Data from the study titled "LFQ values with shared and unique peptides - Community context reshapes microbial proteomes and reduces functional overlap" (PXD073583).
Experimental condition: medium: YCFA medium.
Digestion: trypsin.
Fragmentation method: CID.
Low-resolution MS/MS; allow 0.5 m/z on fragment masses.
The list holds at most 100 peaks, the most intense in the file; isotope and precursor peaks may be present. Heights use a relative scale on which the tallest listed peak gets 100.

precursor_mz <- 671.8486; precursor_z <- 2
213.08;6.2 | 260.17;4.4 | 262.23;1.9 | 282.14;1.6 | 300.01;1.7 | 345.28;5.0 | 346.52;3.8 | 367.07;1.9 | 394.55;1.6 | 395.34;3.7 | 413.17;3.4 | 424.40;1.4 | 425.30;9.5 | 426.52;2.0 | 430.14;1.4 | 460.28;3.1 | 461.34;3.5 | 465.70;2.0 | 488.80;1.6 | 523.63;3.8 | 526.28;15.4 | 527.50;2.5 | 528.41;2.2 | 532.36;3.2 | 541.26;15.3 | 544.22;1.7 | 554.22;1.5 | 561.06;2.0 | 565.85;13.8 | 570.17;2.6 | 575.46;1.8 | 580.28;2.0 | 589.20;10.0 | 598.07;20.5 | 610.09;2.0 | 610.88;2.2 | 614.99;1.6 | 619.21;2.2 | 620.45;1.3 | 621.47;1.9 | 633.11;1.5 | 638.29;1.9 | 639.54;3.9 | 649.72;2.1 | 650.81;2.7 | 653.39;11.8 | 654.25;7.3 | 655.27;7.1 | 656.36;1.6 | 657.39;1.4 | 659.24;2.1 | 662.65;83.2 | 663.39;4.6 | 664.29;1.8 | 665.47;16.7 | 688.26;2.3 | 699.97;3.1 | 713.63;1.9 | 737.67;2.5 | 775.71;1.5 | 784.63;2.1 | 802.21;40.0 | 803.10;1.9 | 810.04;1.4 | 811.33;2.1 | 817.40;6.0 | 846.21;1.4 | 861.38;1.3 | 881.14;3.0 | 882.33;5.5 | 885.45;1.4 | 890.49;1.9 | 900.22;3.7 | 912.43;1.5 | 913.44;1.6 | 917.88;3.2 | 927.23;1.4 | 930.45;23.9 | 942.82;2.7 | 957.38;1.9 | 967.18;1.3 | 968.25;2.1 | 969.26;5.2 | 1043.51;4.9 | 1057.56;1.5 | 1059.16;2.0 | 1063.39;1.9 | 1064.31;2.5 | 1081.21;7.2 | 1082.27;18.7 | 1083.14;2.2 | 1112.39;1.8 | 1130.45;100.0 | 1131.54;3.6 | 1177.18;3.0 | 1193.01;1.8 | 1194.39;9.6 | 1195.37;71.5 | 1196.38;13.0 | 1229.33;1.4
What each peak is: b2 (213.08), b4-H2O (395.34), b4 (413.17), y3 (425.30), y7(2+) (465.70), y4 (526.28), b5 (541.26), y9(2+) (565.85), precursor-H2O(2+) (662.65), b6 (688.26), y6 (802.21), y6 13C (803.10), b7 (817.40), y7 (930.45), y8 (1043.51), y9 (1130.45), y9 13C (1131.54)
Possible sequences: {"LVSLQFETYDK": 0.99}
Mods: none | Elemental formula: C62H95N13O20 | Monoisotopic mass: 1341.6816 Da | Mass error: +0.8 ppm | Explained intensity: 48% | Bonds covered: 7 of 10 | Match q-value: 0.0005 | Source protein: Leucyl aminopeptidase (Aminopeptidase T) (SAMN02745229_00281, A0A1M5QEV9) | Taxon: Butyrivibrio fibrisolvens | Neutral mass: 1341.683 Da | Residues the ladder does not order: L1-V2, Y9-K11